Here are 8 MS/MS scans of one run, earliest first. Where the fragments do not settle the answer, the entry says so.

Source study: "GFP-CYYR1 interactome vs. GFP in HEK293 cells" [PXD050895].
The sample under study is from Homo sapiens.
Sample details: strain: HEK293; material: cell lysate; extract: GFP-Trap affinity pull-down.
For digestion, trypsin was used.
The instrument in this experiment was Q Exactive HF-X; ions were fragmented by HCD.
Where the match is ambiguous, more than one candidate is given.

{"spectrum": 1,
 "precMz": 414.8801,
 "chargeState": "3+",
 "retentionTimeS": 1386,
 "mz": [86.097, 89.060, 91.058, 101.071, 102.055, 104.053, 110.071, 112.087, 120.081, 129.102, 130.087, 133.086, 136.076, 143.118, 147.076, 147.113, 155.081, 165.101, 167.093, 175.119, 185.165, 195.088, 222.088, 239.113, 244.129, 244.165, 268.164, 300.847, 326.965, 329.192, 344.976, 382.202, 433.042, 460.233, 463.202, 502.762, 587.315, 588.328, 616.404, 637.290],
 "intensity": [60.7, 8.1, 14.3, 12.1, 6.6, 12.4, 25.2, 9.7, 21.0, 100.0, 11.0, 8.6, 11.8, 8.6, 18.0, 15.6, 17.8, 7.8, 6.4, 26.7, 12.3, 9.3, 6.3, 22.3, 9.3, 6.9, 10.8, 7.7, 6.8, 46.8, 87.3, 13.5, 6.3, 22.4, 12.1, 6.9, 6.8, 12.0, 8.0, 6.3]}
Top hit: THTDSIKMPGR (99%)
Calculated monoisotopic mass: 1241.6187 Da | Protein's organism: Homo sapiens
Peak assignments:
175.119 → y1
329.192 → y3
165.101 → y3 2+
460.233 → y4
588.328 → y5
502.762 → y9 2+
239.113 → b2
637.290 → b6-H2O
86.097 → L/I immonium
104.053 → M immonium
110.071 → H immonium
112.087 → R-NH3 immonium

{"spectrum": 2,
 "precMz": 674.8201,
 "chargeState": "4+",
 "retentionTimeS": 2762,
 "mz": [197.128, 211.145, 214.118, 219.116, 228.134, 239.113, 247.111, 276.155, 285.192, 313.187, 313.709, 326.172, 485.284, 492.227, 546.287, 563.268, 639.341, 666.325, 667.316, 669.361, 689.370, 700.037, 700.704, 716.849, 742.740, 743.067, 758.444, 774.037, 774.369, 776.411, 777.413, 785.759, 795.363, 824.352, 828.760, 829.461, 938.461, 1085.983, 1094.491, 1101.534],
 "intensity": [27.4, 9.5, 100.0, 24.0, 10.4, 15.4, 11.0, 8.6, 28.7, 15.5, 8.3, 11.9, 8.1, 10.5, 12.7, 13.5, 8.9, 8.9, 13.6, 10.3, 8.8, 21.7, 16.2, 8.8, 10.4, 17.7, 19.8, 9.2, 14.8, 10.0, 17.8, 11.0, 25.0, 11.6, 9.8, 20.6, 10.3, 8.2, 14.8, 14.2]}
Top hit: AAAVPVEFQEHHLSEVQNM(+15.99)ASEEK (90%)
Calculated monoisotopic mass: 2695.2548 Da | Protein's organism: Homo sapiens
Peak assignments:
276.155 → y2
492.227 → y4
563.268 → y5
824.352 → y7
1094.491 → y18 2+
795.363 → y20 3+
214.118 → b3
313.187 → b4
1085.983 → y18-NH3 2+
285.192 → a4
326.172 → internal PVE

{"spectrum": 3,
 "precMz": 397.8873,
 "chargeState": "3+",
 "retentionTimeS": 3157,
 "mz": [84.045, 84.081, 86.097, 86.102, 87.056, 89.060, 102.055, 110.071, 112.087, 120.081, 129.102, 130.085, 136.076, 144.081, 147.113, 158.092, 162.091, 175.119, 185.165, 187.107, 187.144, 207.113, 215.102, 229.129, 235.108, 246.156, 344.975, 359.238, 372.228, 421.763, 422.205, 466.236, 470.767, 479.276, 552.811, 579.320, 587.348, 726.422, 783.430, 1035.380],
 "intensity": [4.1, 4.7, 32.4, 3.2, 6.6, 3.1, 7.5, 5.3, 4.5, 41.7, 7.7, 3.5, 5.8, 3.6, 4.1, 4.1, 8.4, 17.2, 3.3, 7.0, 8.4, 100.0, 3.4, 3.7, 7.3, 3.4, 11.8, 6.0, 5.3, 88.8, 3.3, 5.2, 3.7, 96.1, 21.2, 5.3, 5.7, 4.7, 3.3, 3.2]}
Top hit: SFDVREVIAR (99%)
Calculated monoisotopic mass: 1190.6408 Da | Protein's organism: Homo sapiens
Peak assignments:
175.119 → y1
246.156 → y2
359.238 → y3
587.348 → y5
372.228 → y6 2+
421.763 → y7 2+
479.276 → y8 2+
552.811 → y9 2+
235.108 → b2
158.092 → y1-NH3
229.129 → y2-NH3
726.422 → y6-NH3
470.767 → y8-NH3 2+
207.113 → a2
187.107 → internal DV-CO
215.102 → internal DV
84.045 → E-H2O immonium
86.097 → L/I immonium
102.055 → E immonium
112.087 → R-NH3 immonium
120.081 → F immonium

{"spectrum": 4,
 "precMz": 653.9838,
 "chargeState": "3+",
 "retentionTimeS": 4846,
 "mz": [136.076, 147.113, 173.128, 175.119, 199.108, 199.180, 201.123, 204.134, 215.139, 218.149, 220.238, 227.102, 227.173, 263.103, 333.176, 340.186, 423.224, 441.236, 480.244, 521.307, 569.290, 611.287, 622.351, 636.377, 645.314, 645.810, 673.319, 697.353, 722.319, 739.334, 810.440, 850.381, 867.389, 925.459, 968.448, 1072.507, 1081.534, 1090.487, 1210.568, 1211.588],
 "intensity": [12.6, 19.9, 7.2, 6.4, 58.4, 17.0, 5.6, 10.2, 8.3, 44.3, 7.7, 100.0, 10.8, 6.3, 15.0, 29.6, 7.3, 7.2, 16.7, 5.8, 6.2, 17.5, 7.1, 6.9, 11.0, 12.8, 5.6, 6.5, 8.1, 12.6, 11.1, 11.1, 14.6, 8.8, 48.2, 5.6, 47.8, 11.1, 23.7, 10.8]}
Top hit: LLAEMDSQFDSTTGFLGK (90%)
Calculated monoisotopic mass: 1958.9295 Da | Protein's organism: Homo sapiens
Peak assignments:
147.113 → y1
204.134 → y2
521.307 → y5
622.351 → y6
810.440 → y8
925.459 → y9
867.389 → y16 2+
227.173 → b2
673.319 → b6
199.180 → a2

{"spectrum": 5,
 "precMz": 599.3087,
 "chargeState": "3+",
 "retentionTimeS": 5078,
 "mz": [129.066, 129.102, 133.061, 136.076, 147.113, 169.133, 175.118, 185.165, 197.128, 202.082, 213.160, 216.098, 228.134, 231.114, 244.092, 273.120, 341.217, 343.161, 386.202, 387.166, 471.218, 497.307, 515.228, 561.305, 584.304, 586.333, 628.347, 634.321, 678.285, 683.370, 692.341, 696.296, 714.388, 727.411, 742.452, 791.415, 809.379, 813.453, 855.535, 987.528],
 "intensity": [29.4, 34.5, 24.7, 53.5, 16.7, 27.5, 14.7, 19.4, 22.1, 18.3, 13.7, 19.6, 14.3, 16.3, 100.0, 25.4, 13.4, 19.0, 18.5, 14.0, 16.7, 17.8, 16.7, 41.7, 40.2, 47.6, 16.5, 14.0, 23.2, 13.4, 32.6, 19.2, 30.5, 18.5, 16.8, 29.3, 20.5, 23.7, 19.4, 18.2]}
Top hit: EFQQYLPVVMGPLM(+15.99)K (90%)
Calculated monoisotopic mass: 1794.9049 Da | Protein's organism: Homo sapiens
Peak assignments:
147.113 → y1
561.305 → y5
692.341 → y6
791.415 → y7
987.528 → y9
696.296 → b5
809.379 → b6
129.102 → y1-H2O
497.307 → y5-CH4SO
628.347 → y6-CH4SO
727.411 → y7-CH4SO
387.166 → b3-H2O
515.228 → b4-H2O
678.285 → b5-H2O
136.076 → Y immonium

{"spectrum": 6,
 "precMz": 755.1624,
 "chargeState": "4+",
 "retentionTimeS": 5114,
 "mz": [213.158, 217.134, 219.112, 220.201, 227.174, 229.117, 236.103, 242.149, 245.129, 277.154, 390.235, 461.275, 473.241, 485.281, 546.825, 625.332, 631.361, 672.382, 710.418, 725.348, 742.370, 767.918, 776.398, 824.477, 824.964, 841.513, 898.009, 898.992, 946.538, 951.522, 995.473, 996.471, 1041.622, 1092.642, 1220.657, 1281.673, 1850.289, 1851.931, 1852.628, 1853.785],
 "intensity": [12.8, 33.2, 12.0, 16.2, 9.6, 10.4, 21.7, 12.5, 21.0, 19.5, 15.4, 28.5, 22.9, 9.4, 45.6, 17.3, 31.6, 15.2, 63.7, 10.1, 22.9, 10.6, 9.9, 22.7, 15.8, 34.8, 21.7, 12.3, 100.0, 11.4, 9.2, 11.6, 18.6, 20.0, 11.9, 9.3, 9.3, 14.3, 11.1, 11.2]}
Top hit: LVQNGTEPSSLPFLDPNARPLVPEVSIK (90%)
Calculated monoisotopic mass: 3016.6233 Da | Protein's organism: Homo sapiens
Peak assignments:
672.382 → y6
710.418 → y13 2+
767.918 → y14 2+
824.477 → y15 2+
898.009 → y16 2+
946.538 → y17 2+
631.361 → y17 3+
213.158 → b2
742.370 → b7
725.348 → b7-NH3
995.473 → b10-H2O
996.471 → b10-NH3
217.134 → internal PF-CO
229.117 → internal LD
245.129 → internal PF
473.241 → internal PFLD

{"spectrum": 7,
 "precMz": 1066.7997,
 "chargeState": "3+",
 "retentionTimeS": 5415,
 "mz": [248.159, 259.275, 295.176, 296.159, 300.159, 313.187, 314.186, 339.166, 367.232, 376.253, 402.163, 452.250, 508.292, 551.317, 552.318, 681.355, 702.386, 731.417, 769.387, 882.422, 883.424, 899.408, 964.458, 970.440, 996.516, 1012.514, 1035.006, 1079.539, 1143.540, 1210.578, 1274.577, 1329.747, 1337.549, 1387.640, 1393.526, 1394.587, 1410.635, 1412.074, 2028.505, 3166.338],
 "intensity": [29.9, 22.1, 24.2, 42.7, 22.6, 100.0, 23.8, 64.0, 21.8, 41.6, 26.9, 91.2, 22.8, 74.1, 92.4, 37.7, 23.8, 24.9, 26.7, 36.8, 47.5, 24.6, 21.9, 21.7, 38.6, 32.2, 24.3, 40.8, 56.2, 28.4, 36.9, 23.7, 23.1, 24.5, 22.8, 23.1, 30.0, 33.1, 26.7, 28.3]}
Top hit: (-17.03)-QALVNCNWSSFNDETCLM(+15.99)M(+15.99)INMFDKTK (85%) / something unlisted (15%)
Calculated monoisotopic mass: 3197.3636 Da | Protein's organism: Homo sapiens
Peak assignments:
248.159 → y2
376.253 → y3
769.387 → y6
883.424 → y7
996.516 → y8
1143.540 → y9
296.159 → b3

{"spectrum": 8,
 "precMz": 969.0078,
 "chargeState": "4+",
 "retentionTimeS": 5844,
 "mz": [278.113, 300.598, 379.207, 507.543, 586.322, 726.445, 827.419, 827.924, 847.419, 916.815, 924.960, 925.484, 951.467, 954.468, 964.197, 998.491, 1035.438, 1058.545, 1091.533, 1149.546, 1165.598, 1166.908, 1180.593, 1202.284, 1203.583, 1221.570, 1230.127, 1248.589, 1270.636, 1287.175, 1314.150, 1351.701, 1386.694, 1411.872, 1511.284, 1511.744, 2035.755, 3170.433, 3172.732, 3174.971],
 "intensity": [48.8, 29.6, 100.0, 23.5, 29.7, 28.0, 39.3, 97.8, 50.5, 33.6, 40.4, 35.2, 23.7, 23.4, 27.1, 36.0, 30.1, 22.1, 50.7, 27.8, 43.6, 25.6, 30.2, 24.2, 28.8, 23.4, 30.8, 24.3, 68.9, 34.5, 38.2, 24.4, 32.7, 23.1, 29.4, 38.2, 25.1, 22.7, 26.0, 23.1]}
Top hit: IHQPYTLTFAELVEDYEHYIKEGLEKPVEIIR (60%) / something unlisted (40%)
Peak assignments:
726.445 → y6
1180.593 → y19 2+
1230.127 → y20 2+
1386.694 → y23 2+
1165.598 → y29 3+
379.207 → b3